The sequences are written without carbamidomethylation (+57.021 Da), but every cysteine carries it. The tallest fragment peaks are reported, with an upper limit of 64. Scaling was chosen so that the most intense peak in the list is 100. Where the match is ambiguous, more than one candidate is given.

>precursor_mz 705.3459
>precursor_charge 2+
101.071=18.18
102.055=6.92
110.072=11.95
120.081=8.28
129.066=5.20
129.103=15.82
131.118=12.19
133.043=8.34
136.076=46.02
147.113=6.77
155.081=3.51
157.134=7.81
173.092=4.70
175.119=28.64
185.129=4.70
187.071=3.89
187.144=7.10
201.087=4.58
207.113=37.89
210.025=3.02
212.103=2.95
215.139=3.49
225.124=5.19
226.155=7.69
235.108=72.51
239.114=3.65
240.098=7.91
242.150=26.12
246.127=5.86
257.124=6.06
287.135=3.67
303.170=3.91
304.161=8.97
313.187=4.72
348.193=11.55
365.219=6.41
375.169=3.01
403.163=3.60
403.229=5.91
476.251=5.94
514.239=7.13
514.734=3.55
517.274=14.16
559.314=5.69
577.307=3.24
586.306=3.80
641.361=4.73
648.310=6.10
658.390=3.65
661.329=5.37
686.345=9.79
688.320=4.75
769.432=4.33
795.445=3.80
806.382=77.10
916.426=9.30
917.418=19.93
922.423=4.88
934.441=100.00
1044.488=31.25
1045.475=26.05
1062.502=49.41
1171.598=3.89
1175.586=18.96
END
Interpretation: YALQQTGMNVER, confident, 99%
Formula: C59H96N18O20S
Error: +0.2 ppm
Matched intensity: 75%
Backbone bonds with an ion: 9 of 11
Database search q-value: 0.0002
Explained peaks: 934.441 [y8], 806.382 [y7], 235.108 [b2], 1062.502 [y9], 136.076 [imm Y], 207.113 [a2], 1044.488 [y9-H2O], 175.119 [y1], 242.150 [int(LQ)], 1045.475 [y9-NH3], 917.418 [y8-NH3], 1175.586 [y10], 101.071 [imm Q], 517.274 [y4], 348.193 [b3], 916.426 [y8-H2O], 304.161 [y2], 157.134 [int(AL-CO)], 102.055 [imm E], 648.310 [y5], 257.124 [int(QQ)], 476.251 [b4], 403.229 [y3], 313.187 [int(ALQ)], 185.129 [int(AL)], 287.135 [y2-NH3]

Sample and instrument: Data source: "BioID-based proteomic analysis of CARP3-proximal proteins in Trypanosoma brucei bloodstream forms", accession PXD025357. Material from Trypanosoma brucei was analysed. The protease here was trypsin. Instrument of acquisition: Q Exactive. Processing: isotope clusters collapsed and converted to charge 1; other peaks left as measured.